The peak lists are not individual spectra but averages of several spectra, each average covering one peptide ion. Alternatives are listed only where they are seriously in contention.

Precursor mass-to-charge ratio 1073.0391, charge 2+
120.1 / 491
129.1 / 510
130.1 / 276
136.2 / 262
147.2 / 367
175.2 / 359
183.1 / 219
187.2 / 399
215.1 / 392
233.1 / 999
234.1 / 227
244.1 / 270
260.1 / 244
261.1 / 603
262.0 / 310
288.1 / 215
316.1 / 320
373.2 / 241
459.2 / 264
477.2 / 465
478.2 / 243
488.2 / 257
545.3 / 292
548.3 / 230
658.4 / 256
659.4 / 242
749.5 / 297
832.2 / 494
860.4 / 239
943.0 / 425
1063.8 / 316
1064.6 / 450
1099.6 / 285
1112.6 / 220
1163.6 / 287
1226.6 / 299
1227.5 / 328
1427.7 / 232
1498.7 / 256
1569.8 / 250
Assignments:
147.2	y(1) +K
260.1	y(2) +L
373.2	y(3) +L
488.2	y(4) +D
545.3	y(5) +G
658.4	y(6) +I
860.4	y(8) +SD
1112.6	y(10) +HD
1227.5	y(11) +N(deam)
1427.7	y(13) +TV
1498.7	y(14) +A
1569.8	y(15) +A
943.0	y(18)²⁺ +TDV
261.1	b(2) +FI
477.2	b(4) +TD
129.1	y(1)-H2O
244.1	b(2)-NH3
459.2	b(4)-H2O
233.1	a(2)
548.3	a(5)
1063.8	parent-H2O²⁺
ID: FITDVAATVN(deam)HDSDIGDLLK
Match probability: 99%
Molecular formula: C94H149N23O34
Calculated monoisotopic mass: 2144.0637 Da
Explained intensity: 54%
Bond coverage: 14 of 19
Order taken from the database: F1-I2, T3-D4, T8-V9, H11-D12, S13-D14

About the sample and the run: This one is from Zea mays. How were the ions fragmented? By HCD. Low-resolution MS/MS; allow 0.5 m/z on fragment masses.